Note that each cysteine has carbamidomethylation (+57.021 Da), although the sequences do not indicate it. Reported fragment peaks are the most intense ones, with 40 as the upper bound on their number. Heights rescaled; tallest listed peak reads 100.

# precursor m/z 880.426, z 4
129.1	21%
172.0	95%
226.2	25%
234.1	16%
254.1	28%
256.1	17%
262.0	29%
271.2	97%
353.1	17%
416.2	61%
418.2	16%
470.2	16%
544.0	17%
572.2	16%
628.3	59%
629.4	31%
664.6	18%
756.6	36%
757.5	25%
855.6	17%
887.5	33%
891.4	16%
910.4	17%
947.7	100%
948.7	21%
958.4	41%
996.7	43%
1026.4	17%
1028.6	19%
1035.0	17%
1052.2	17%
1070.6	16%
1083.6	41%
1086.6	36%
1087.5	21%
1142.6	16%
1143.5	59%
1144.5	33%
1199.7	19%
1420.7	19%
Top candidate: NGVFNFPQSGTHNWAYWGQQLQAMKPDLQR [0.90]
Intensity explained: 64%
Cleavages seen: 12 of 29
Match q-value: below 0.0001
Source protein: Esterase (MSMEI_6230, I7GFQ8)
Location: 298-327
Species: Mycolicibacterium smegmatis
Order taken from the database: N1-G2, N5-F6, P7-Q19, P26-D27, L28-R30
Annotated peaks: b2 (172.0), b3-NH3 (254.1), b3 (271.2), y3 (416.2), b4 (418.2), y9++ (544.0), y5 (628.3), y5 M+1 (629.4), y11++ (664.6), y6 (756.6), y7 (887.5), y24+++ (947.7), y8 (958.4), y25+++ or b26+++ (996.7), y27+++ (1083.6), y9 (1086.6), y9 M+1 (1087.5), y10 (1199.7), y24++ (1420.7)

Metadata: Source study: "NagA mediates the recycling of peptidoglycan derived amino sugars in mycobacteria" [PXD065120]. Sample: Mycolicibacterium smegmatis. Conditions of this sample: material: whole cells; medium: Middlebrook 7H9; time: mid-exponential phase (OD600 0.8); genotype: nagA deletion mutant. Digested with trypsin. Instrument for these spectra: Orbitrap Fusion. Fragment m/z values are accurate only to about 0.5.